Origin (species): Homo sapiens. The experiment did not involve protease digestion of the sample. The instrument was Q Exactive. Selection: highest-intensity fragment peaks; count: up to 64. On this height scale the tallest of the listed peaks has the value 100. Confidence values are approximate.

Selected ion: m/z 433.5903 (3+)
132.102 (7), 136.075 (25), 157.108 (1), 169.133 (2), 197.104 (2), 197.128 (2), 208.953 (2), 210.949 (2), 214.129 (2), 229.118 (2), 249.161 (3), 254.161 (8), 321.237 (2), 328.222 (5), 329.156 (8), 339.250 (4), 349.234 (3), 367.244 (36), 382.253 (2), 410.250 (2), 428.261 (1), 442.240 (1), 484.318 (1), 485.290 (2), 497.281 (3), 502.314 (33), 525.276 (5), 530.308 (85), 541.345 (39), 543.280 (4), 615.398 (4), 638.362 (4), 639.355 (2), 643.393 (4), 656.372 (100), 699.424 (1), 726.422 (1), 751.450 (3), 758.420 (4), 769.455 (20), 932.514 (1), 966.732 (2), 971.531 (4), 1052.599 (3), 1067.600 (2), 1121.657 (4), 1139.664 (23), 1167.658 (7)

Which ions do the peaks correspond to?
132.102 y1 +L | 328.222 y3 +PV | 484.318 y4 +R | 541.345 y5 +G | 656.372 y6 +D | 769.455 y7 +I | 932.514 y8 +Y | 254.161 b2 +RP | 367.244 b3 +I | 530.308 b4 +Y | 643.393 b5 +I | 758.420 b6 +D | 971.531 b8 +GR | 1167.658 b10 +PV | 638.362 y6-H2O | 751.450 y7-H2O | 349.234 b3-H2O | 339.250 a3 | 502.314 a4 | 615.398 a5 | 1139.664 a10 | 169.133 internal PV-CO | 197.128 internal PV | 214.129 internal GR | 229.118 internal ID | 329.156 internal DGR | 410.250 internal GRPV | 442.240 internal IDGR | 136.075 imm Y

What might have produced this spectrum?
RPIYIDGRPVL (0.99)